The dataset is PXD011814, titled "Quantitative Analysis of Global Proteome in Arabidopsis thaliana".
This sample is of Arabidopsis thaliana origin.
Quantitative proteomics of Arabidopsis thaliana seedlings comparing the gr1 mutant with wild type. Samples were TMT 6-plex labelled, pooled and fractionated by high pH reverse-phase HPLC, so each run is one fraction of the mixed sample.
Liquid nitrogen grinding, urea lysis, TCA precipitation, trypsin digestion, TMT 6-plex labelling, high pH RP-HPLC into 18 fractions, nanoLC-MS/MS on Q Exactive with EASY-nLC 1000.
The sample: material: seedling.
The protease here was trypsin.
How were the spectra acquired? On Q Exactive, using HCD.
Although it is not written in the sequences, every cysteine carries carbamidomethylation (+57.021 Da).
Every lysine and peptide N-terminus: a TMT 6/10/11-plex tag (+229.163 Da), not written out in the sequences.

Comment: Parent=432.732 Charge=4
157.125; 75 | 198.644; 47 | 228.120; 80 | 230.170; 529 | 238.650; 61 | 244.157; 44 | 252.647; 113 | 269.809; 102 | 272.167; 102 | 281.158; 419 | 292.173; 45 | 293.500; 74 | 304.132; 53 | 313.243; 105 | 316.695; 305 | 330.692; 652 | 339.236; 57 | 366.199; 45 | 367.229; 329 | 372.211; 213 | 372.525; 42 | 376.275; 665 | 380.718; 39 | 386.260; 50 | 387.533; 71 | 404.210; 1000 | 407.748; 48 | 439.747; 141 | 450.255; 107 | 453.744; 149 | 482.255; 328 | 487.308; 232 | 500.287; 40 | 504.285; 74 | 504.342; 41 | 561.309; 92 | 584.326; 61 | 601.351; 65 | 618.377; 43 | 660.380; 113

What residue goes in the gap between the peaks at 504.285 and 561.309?
The gap is 57.024, which matches glycine (G), residue mass 57.021.

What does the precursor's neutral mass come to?
1726.899 Da; that is (m/z − 1.00728) times 4.

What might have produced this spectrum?
HHGVM[Oxidation]VGM[Oxidation]NQK
Estimated probability: 0.99

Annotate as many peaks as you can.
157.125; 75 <?> | 198.644; 47 <?> | 228.120; 80 <?> | 230.170; 529 <tag ion> | 238.650; 61 <?> | 244.157; 44 <y2-NH3^2+> | 252.647; 113 <b2^2+> | 269.809; 102 <b5^3+> | 272.167; 102 <?> | 281.158; 419 <b3^2+> | 292.173; 45 <?> | 293.500; 74 <?> | 304.132; 53 <int(GVM[Oxidation])> | 313.243; 105 <?> | 316.695; 305 <?> | 330.692; 652 <b4^2+> | 339.236; 57 <a1> | 366.199; 45 <?> | 367.229; 329 <b1> | 372.211; 213 <?> | 372.525; 42 <?> | 376.275; 665 <y1> | 380.718; 39 <?> | 386.260; 50 <?> | 387.533; 71 <?> | 404.210; 1000 <b5^2+> | 407.748; 48 <?> | 439.747; 141 <?> | 450.255; 107 <?> | 453.744; 149 <b6^2+> | 482.255; 328 <b7^2+> | 487.308; 232 <y2-NH3> | 500.287; 40 <?> | 504.285; 74 <b2> | 504.342; 41 <?> | 561.309; 92 <b3> | 584.326; 61 <?> | 601.351; 65 <y3-NH3> | 618.377; 43 <y3> | 660.380; 113 <b4>

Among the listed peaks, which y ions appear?
y1 and y3.